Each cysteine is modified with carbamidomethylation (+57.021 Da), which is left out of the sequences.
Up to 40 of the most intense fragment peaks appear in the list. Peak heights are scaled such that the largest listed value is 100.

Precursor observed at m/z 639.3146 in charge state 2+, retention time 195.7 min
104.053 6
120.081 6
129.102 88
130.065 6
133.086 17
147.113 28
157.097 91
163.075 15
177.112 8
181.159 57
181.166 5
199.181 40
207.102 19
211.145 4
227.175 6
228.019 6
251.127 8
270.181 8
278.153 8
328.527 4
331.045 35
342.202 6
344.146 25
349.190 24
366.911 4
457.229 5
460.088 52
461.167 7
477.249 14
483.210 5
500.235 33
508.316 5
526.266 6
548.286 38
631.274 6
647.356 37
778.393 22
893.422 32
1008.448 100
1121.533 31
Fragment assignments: imm. M 104.053, a1 129.102, y1 147.113, b1 157.097, b2 270.181, y2 278.153, IDD internal 344.146, y3 349.190, DDMV internal 461.167, y4 477.249, b4 500.235, y5 548.286, b5 631.274, y6 647.356, y7 778.393, y8 893.422, y9 1008.448, y10 1121.533
What it could be:
1. [Carbamyl]-LIDDMVAQAMK: firm
Calculated monoisotopic mass: 1276.6155 Da; Mass error: -0.7 ppm; Share of listed intensity explained: 65%; Cleavages seen: 10 of 10; Protein match: Isocitrate dehydrogenase [NADP] cytoplasmic (IDH1, O75874); Protein positions: 250-260; Observed mass: 1276.615 Da

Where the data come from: The sample was taken from Homo sapiens. Sample details: material: cells; strain: 143B.TK- and its rho0 derivative (mixed); method: SILAC labelling, Q Exactive; silac mix: rho0 cells versus parental 143B.TK- cells. Peptides were produced with trypsin as the protease. Fragmentation mode: HCD.